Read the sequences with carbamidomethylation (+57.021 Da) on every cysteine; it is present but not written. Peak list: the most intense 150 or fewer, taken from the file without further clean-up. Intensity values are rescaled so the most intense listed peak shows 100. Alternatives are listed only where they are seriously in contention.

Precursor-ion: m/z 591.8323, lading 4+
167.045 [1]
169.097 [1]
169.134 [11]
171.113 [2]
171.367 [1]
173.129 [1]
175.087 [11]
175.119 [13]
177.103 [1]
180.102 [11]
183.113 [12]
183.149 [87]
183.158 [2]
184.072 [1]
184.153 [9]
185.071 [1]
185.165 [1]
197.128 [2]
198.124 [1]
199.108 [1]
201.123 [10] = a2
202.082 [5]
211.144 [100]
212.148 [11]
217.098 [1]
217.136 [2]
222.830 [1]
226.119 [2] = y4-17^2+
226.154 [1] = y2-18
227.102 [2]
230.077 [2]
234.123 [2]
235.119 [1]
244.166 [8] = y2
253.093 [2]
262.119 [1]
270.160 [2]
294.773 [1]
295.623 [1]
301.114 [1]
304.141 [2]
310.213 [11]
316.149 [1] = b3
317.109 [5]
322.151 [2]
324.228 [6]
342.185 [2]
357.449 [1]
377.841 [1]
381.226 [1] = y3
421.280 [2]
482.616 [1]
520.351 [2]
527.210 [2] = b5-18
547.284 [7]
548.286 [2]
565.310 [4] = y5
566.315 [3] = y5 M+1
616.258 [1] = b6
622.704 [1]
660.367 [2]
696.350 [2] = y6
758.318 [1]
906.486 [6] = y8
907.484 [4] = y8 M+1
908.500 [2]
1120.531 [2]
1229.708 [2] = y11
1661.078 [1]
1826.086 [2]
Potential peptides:
#1 EVSNDAPIPLVPLIPLMPSHPK [0.90]
Mods: none; Chemical formula: C109H178N26O30S; Theoretical neutral mass: 2363.2923 Da; Backbone bonds with an ion: 8 of 21; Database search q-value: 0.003; Order not fixed by the main ion series: E1-S3, N4-A6, P7-V11, P12-I14, P15-L16, P18-S19, P21-K22

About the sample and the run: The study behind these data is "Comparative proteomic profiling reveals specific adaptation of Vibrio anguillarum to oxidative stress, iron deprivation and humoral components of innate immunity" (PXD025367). Conditions of this sample: organism: Vibrio anguillarum. The protein sample was treated with trypsin for digestion. The measurements used Q Exactive as the mass spectrometer and HCD for fragmentation.